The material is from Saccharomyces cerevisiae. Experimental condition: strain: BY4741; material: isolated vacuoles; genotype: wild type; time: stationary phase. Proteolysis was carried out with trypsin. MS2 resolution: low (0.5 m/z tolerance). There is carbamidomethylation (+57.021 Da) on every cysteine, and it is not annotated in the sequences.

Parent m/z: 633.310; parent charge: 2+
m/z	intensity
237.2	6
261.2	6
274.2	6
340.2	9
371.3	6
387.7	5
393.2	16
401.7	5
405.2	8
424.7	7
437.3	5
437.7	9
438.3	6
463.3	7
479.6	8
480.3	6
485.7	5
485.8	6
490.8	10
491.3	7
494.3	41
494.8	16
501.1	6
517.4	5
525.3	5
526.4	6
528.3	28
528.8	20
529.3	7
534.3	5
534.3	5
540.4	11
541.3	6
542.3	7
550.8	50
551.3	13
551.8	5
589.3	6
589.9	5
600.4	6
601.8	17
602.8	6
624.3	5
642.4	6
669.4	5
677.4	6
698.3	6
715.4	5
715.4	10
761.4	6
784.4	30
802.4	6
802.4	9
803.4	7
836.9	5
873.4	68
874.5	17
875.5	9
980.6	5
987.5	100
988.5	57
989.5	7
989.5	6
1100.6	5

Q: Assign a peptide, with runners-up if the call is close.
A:
1. KPNPYDSANIF, probability 99%

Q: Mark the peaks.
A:
261.2,y2-H2O
340.2,b3
393.2,y3
437.3,b4
494.3,b9(2+)
534.3,y5-NH3
550.8,b10(2+)
551.3,y5
600.4,b5
624.3,precursor-H2O(2+)
698.3,b6-NH3
715.4,b6
784.4,b7-H2O
802.4,b7
873.4,b8
874.5,b8 M+1
987.5,b9
988.5,b9 M+1
1100.6,b10

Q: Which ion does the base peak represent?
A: That's b9 at m/z 987.5, in other words the first 9 residues (KPNPYDSAN), charge 1+.